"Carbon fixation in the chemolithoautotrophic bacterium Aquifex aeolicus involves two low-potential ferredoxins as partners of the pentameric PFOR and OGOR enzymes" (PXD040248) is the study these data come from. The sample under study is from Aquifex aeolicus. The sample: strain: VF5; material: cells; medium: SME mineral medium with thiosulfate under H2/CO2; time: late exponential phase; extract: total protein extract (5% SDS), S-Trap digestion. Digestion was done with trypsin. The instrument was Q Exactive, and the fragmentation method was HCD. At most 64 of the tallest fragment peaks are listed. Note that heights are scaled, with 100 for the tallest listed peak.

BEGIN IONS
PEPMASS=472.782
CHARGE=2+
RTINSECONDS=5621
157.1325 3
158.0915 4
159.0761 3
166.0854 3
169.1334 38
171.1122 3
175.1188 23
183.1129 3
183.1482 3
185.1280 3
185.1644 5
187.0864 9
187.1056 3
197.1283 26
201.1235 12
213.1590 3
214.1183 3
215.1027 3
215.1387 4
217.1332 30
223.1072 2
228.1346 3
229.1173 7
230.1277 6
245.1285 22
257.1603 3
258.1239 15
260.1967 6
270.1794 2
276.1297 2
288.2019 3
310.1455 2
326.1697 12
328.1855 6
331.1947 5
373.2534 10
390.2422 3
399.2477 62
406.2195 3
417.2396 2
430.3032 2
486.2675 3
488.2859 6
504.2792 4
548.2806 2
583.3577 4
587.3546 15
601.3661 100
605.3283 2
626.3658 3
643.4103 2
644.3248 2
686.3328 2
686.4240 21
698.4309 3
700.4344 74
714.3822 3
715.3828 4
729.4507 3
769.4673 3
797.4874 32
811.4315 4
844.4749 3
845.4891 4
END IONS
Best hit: FPVEVVVR
Assignment confidence: 99%
Source protein: Phosphoribosylaminoimidazole-succinocarboxamide synthase (purC, O67881); Residues: 87-94; Organism: Aquifex aeolicus; Neutral mass: 943.549 Da
Peak assignments: y(1) = 175.1188 | y(3) = 373.2534 | y(5) = 601.3661 | y(6) = 700.4344 | y(7) = 797.4874 | y(7)^2 = 399.2477 | b(2) = 245.1285 | y(1)-NH3 = 158.0915 | y(2)-NH3 = 257.1603 | y(5)-H2O = 583.3577 | y(7)-H2O^2 = 390.2422 | a(2) = 217.1332 | PV-CO internal = 169.1334 | PV internal = 197.1283 | VE-CO internal = 201.1235 | VE internal = 229.1173 | PVE internal = 326.1697 | VEV internal = 328.1855